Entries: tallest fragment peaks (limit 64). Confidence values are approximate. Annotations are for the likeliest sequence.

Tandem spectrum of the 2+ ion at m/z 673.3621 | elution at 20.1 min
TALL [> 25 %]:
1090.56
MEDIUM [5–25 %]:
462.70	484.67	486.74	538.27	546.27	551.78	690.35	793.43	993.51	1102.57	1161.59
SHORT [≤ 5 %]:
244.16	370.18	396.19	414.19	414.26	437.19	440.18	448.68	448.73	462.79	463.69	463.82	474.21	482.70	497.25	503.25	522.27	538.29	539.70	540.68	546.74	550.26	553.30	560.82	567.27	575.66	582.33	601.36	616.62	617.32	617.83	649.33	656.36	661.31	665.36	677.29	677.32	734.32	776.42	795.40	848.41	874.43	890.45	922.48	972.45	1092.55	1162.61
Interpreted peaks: 244.16 -> y2 +PK, 414.26 -> y4 +GL, 656.36 -> y7 +GGQ, 793.43 -> y8 +H, 922.48 -> y9 +E, 993.51 -> y10 +A, 497.25 -> y10 2+, 1090.56 -> y11 +P, 1161.59 -> y12 +A, 553.30 -> b6, 690.35 -> b7 +H, 1102.57 -> b12, 551.78 -> b12 2+, 582.33 -> y6-NH3, 776.42 -> y8-NH3, 972.45 -> b11-NH3
Ranking:
- LAAPAEHGGQGLPK - firm
Modifications: none
Calculated monoisotopic mass: 1344.7150 Da
Error: -4.0 ppm
Species: Caulobacter vibrioides
Neutral mass: 1344.710 Da
Stretches of unproven order: L1-A2, G8-Q10, G11-L12, P13-K14

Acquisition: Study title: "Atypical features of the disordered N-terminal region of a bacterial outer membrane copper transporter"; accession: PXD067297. Organism of origin: Caulobacter vibrioides NA1000. The sample: strain: NA1000; medium: PYE. Protease: trypsin. Recorded on timsTOF Pro.